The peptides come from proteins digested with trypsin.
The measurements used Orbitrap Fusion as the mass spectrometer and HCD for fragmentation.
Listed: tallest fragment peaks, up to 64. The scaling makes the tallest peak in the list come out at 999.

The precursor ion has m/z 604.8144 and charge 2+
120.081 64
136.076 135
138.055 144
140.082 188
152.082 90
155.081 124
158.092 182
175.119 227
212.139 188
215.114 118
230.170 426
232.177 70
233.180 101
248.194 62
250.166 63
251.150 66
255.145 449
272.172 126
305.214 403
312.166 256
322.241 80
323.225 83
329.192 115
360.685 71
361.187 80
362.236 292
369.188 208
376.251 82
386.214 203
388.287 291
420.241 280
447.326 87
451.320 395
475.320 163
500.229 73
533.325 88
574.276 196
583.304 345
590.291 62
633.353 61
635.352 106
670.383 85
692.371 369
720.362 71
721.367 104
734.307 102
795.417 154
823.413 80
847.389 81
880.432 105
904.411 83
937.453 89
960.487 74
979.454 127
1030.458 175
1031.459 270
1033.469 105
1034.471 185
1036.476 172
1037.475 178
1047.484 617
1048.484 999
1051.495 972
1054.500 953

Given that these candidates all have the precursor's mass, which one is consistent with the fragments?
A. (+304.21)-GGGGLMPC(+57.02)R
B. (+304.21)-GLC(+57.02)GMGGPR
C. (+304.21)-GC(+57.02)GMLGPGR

B, peptide (+304.21)-GLC(+57.02)GMGGPR.

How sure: 99%
Ions assigned: 175.119: y1; 272.172: y2; 329.192: y3; 386.214: y4; 574.276: y6; 734.307: y7; 847.389: y8; 362.236: b1; 475.320: b2; 635.352: b3; 692.371: b4; 823.413: b5; 880.432: b6; 937.453: b7; 158.092: y1-NH3; 255.145: y2-NH3; 312.166: y3-NH3; 369.188: y4-NH3; 500.229: y5-NH3; 447.326: a2; 795.417: a5; 305.214: cleaved tag